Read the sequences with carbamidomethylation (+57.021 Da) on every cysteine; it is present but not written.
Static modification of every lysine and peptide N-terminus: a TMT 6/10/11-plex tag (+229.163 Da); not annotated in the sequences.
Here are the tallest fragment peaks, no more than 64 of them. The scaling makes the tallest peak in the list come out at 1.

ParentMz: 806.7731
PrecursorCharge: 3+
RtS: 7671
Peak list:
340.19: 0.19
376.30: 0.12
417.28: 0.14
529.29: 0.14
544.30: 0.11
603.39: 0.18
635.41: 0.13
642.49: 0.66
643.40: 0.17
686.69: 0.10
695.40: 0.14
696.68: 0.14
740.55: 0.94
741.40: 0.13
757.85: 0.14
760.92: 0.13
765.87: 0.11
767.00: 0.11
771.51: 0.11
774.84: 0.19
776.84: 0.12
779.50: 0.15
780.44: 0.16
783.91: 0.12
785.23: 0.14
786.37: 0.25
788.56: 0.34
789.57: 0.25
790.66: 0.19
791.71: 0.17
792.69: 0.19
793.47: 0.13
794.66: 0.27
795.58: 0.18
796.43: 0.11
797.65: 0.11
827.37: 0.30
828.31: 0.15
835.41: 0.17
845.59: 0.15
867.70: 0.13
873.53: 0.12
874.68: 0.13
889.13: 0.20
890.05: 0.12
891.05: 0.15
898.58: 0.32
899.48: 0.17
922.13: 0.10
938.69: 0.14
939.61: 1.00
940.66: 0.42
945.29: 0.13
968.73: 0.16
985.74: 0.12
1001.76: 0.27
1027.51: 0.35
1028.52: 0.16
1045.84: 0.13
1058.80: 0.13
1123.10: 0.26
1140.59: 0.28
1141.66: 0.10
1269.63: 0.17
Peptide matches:
- VTVLPAEPIEIEASHADIER, 99%
PTMs: only the fixed ones
Elemental formula: C104[13C]4H177N26[15N]O35
Theoretical neutral mass: 2417.3005 Da
Share of listed intensity explained: 50%
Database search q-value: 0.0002
Protein match: Ras association domain-containing protein 8 (RASSF8, Q8NHQ8)
Position in protein: 360-379
Organism: Homo sapiens
Observed mass: 2417.297 Da
Order not shown by the fragments: T2-L4, P5-E7, P8-I9, S14-H15, A16-D17, I18-R20
Fragment matches: y3 417.28; y5 603.39; y11 2+ 635.41; b4 642.49; b4 isotope 643.40; b11 2+ 696.68; y13 2+ or y6 740.55; b12 2+ 760.92; y7 827.37; y7 isotope 828.31; y16 2+ 889.13; y8 898.58; y8 isotope 899.48; b7 939.61; b7 isotope 940.66; b17 2+ 1001.76; y9 1027.51; y9 isotope 1028.52; y19 2+ 1045.84; y10 1140.59; y10 isotope 1141.66; y11 1269.63

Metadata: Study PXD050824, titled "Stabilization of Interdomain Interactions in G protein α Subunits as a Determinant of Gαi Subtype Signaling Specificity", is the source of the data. Species sampled: Homo sapiens. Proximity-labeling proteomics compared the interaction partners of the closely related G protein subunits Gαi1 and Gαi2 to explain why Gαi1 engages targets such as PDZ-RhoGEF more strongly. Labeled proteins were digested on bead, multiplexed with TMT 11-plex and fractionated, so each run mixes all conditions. The protein sample was treated with trypsin for digestion. The measurements used Orbitrap Fusion as the mass spectrometer and CID for fragmentation. Fragments were measured at unit resolution, so match them within 0.5 m/z.